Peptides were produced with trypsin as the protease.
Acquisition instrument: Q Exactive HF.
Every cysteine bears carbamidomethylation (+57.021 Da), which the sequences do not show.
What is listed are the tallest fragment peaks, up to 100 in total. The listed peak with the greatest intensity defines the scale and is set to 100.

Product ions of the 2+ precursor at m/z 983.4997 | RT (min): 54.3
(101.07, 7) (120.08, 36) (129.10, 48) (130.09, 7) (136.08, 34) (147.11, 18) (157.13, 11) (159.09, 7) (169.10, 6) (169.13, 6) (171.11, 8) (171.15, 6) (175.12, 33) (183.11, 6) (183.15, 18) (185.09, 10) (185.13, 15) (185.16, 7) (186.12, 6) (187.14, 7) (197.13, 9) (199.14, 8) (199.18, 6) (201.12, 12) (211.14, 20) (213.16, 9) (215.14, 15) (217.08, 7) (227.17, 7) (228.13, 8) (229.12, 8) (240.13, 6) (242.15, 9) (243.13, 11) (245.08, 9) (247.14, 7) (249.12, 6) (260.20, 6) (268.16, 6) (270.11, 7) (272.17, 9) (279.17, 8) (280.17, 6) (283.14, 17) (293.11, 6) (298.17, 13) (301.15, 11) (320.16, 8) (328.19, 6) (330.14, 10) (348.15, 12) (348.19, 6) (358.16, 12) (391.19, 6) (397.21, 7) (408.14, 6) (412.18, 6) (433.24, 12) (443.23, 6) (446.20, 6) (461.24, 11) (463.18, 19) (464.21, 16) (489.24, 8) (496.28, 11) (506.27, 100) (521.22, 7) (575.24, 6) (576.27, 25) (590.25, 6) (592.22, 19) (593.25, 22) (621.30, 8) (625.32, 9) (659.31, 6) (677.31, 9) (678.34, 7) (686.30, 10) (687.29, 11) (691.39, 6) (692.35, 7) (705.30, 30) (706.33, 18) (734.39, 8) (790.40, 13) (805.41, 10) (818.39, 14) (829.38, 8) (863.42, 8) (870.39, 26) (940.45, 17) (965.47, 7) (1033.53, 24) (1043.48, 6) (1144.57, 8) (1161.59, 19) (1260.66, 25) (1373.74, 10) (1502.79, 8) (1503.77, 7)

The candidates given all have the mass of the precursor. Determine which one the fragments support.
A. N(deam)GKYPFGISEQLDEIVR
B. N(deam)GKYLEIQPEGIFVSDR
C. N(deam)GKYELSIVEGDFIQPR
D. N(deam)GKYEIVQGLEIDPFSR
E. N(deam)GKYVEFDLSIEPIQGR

Option D. Count the b and y ions that match: 5 for A, 6 for B, 9 for C, 15 for D and 4 for E.

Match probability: 99%
Explained peaks:
- Q immonium, 101.07
- F immonium, 120.08
- Y immonium, 136.08
- y1, 175.12
- b3-H2O, 283.14
- b3, 301.15
- EID internal, 358.16
- b4-H2O, 446.20
- b4, 464.21
- y4-NH3, 489.24
- y4, 506.27
- b5-H2O, 575.24
- b5, 593.25
- y5, 621.30
- b6, 706.33
- y6, 734.39
- b7, 805.41
- y7, 863.42
- y9, 1033.53
- y10-NH3, 1144.57
- y10, 1161.59
- y11, 1260.66
- y12, 1373.74
- y13, 1502.79